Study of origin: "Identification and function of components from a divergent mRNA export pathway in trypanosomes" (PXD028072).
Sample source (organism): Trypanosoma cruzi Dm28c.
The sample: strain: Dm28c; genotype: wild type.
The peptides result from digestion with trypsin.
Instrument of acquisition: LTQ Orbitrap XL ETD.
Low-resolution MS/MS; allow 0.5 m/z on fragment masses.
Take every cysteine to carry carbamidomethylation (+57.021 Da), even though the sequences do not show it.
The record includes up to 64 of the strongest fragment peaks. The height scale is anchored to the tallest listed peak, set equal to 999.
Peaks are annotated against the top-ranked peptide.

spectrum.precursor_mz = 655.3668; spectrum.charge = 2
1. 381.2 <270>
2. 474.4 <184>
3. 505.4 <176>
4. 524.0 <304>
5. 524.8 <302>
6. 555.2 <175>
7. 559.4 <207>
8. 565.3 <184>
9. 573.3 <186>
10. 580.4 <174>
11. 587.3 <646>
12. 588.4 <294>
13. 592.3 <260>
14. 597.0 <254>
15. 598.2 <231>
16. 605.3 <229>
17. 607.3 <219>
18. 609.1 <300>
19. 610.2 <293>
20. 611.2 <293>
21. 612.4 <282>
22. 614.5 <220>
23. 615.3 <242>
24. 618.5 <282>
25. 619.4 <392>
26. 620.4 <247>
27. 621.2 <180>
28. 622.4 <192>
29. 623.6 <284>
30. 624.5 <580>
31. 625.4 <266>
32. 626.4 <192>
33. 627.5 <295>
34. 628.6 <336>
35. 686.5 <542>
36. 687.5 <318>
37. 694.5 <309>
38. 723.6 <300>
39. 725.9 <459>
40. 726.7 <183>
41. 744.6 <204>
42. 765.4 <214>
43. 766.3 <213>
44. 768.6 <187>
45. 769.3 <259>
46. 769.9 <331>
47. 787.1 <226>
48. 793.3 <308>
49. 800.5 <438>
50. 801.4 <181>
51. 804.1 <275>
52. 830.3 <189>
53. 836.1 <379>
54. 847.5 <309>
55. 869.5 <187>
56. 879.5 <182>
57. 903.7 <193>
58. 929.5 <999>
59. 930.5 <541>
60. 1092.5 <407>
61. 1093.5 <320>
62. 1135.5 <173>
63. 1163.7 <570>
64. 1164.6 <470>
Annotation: 381.2 [y3] | 624.5 [y5] | 723.6 [y6] | 474.4 [b4] | 587.3 [b5] | 686.5 [b6] | 800.5 [b7] | 929.5 [b8] | 1092.5 [b9] | 1163.7 [b10] | 607.3 [y5-NH3] | 588.4 [b5 isotope] | 625.4 [y5 isotope] | 687.5 [b6 isotope] | 801.4 [b7 isotope] | 930.5 [b8 isotope] | 1093.5 [b9 isotope] | 1164.6 [b10 isotope]
Candidate: RFIGLVNEYAK (99%)
Mods: none
Formula: C61H96N16O16
Explained intensity: 40%
Backbone bonds with an ion: 7 of 10
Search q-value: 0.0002
Precursor neutral mass: 1308.719 Da